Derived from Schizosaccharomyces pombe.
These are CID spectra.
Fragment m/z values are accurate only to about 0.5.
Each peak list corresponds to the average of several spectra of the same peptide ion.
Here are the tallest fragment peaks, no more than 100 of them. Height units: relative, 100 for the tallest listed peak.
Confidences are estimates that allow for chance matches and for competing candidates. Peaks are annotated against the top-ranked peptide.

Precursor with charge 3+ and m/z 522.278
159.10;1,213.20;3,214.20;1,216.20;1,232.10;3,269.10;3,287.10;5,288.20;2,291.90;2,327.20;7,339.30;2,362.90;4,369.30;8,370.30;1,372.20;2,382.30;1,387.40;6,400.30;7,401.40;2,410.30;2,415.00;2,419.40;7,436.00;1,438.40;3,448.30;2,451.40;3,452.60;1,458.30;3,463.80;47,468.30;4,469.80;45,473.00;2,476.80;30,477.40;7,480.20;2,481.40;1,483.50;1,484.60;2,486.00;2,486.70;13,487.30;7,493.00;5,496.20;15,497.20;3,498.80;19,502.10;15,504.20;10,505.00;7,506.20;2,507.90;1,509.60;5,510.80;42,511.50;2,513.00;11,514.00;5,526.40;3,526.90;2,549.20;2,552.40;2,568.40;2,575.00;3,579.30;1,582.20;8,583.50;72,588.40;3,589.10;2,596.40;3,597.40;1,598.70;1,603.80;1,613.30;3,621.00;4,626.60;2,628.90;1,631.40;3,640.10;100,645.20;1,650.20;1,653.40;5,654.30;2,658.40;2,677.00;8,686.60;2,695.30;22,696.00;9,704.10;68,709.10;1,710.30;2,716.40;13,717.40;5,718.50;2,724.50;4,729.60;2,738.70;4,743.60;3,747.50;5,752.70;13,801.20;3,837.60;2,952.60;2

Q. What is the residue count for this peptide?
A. Residue count: 15.

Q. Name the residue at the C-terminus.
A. Arginine (R).

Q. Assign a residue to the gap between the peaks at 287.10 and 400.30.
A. The gap is 113.20, which matches leucine or isoleucine (L/I), residue mass 113.08.

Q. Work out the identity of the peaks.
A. {"232.10": "y2", "369.30": "y3", "468.30": "y4", "582.20": "y5", "653.40": "y6", "724.50": "y7", "362.90": "y7^2+", "419.40": "y8^2+", "952.60": "y9", "476.80": "y9^2+", "526.40": "y10^2+", "583.50": "y11^2+", "640.10": "y12^2+", "704.10": "y13^2+", "469.80": "y13^3+", "747.50": "y14^2+", "498.80": "y14^3+", "287.10": "b3", "400.30": "b4", "613.30": "b6", "696.00": "b14^2+", "496.20": "b5-H2O", "596.40": "b6-NH3", "370.30": "y3 iso1", "401.40": "b4 iso1", "597.40": "b6-NH3 iso1", "654.30": "y6 iso1"}

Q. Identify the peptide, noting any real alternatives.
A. ASQLNVDLAANVHGR (confidence 0.99)

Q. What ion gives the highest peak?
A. m/z 640.10 is due to y12^2+, that is, the last 12 residues (LNVDLAANVHGR), charge 2+.

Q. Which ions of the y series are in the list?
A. y2, y3, y4, y5, y6, y7, y8, y9, y10, y11, y12, y13 and y14.

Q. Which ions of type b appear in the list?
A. b3, b4, b6 and b14.

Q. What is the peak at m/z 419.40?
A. The peak at m/z 419.40 is y8^2+: the last 8 residues (LAANVHGR), charge 2+.